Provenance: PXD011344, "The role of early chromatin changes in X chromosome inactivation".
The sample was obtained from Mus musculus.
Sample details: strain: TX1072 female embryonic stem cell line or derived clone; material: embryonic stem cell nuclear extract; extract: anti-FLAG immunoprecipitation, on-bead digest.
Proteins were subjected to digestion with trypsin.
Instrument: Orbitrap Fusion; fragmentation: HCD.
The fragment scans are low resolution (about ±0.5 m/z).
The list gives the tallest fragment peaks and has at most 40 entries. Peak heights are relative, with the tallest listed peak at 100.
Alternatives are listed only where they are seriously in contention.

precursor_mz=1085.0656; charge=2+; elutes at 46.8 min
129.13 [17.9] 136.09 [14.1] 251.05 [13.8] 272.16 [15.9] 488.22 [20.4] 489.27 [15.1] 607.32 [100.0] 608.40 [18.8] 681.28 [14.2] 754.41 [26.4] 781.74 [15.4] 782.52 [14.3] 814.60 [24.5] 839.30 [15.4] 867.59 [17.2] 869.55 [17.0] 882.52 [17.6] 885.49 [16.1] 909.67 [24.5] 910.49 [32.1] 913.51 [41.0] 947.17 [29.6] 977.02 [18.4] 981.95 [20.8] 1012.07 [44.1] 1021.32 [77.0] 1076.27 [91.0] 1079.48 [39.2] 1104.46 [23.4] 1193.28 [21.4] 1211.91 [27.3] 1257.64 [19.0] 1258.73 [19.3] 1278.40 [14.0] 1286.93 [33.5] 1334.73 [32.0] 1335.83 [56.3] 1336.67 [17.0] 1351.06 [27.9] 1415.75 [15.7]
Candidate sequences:
1. SREDLAAAVSVSTKFPAYEK - probable, 90%
Modified residues: none
Molecular formula: C96H153N25O32
Monoisotopic mass: 2168.1113 Da
Precursor error: +2.4 ppm
Cleavages seen: 7 of 19
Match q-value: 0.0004
Protein: Tight junction protein 2 (Tjp2, Q9Z0U1)
Protein positions: 684-703
Neutral mass: 2168.117 Da
Labelled peaks: 129.13 -> y1-H2O; 136.09 -> immonium Y; 488.22 -> b4; 607.32 -> y5; 608.40 -> y5 isotope; 754.41 -> y6; 814.60 -> b8; 882.52 -> y7; 885.49 -> a9; 913.51 -> b9; 1012.07 -> b19(2+); 1076.27 -> parent-H2O(2+); 1415.75 -> b14